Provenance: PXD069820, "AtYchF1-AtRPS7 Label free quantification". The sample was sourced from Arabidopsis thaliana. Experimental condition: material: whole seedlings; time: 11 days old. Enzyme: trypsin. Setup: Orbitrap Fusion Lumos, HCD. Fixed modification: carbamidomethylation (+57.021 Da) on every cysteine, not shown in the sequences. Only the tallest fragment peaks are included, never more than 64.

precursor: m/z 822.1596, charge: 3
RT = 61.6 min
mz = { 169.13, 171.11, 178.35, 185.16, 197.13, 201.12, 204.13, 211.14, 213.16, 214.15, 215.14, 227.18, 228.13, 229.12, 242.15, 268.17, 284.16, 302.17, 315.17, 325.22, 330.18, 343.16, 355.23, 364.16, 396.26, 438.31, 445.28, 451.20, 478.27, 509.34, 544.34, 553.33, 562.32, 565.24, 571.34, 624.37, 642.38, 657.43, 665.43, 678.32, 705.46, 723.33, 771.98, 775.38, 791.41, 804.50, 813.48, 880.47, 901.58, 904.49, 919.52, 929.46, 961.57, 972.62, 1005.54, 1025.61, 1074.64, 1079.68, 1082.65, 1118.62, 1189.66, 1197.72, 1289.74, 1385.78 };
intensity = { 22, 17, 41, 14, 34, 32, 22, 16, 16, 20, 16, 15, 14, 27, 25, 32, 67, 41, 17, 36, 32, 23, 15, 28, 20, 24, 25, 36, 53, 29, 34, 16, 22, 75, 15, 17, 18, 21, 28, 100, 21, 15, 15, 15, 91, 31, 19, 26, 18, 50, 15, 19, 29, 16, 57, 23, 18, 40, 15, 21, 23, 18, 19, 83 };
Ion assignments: 204.13 y2 | 364.16 y3 | 451.20 y4 | 565.24 y5 | 678.32 y6 | 791.41 y7 | 904.49 y8 | 1005.54 y9 | 1118.62 y10 | 1189.66 y11 | 1385.78 y13 | 1025.61 y20²⁺ | 302.17 b3 | 571.34 b6 | 642.38 b7 | 1079.68 b11 | 284.16 b3-H2O | 553.33 b6-H2O | 624.37 b7-H2O | 771.98 b16-H2O²⁺ | 169.13 int(PV-CO) | 171.11 int(LG) | 197.13 int(PV) | 201.12 int(SI) | 211.14 int(IP) | 215.14 int(LT) | 227.18 int(IL) | 228.13 int(LN) | 268.17 int(VAP) | 315.17 int(LNS) | 325.22 int(PVK) | 396.26 int(APVK) | 438.31 int(PVKI)
First choice: TSILGVAPVKIPVALTLLLNSCGK (confident)
Modifications: only the fixed ones | Molecular formula: C112H198N28O31S | Theoretical neutral mass: 2463.4499 Da | Bonds covered: 15 of 23 | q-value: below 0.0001 | Observed mass: 2463.457 Da | Residues the ladder does not order: T1-I3, G5-V6, P8-I11, P12-V13, G23-K24
Probable second peptide in the scan: FSLVEMEPTTFFVPHHLDADAVFIVLQGK (4+, m/z 822.68): 445.28 y4 | 544.34 y5 | 657.43 y6 | 804.50 y7